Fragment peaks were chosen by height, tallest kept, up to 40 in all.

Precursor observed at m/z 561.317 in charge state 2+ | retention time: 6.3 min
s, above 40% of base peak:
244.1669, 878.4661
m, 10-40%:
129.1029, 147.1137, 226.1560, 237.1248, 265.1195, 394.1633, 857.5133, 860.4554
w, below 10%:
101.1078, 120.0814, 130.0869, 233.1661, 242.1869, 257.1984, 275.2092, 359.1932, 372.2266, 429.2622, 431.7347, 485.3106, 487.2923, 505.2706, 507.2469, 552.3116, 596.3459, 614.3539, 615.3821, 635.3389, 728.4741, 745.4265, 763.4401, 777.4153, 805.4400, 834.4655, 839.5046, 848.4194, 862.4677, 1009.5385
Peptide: TYELKKDPK
Assignment confidence: very high, 99%
Next best: none
PTMs: none; Chemical formula: C51H84N12O16; Calculated mass: 1120.6128 Da; Explained intensity: 88%; Protein match: Cysteine synthase (DEACI_0293, A0A8S0X182); Location: 169-177; Measured neutral mass: 1120.619 Da
Ions assigned:
101.1078 imm. K
129.1029 y1-18
130.0869 y1-17
147.1137 y1
226.1560 y2-18
237.1248 a2
242.1869 internal LK
244.1669 y2
257.1984 internal KK
265.1195 b2
359.1932 y3
372.2266 internal KKD
394.1633 b3
429.2622 y7(2+)
485.3106 internal LKKD
487.2923 y4
507.2469 b4
552.3116 prec-18(2+)
615.3821 y5
635.3389 b5
728.4741 y6
745.4265 b6-18
763.4401 b6
839.5046 y7-18
857.5133 y7
860.4554 b7-18
878.4661 b7

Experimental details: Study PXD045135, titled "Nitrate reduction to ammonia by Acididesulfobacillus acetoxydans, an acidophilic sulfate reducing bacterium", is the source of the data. Sampled organism(s): Acididesulfobacillus acetoxydans. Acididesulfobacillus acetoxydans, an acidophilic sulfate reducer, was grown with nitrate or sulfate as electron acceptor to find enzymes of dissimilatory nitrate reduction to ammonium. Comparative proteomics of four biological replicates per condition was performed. Recorded for this sample: strain: DSM 29876; material: cells; medium: anoxic basal medium with glycerol and yeast extract; time: mid-exponential phase; treatment: sulfate as electron acceptor (20 mM sulfate). The digestion used trypsin. The measurements used Orbitrap Exploris 480 as the mass spectrometer and HCD for fragmentation.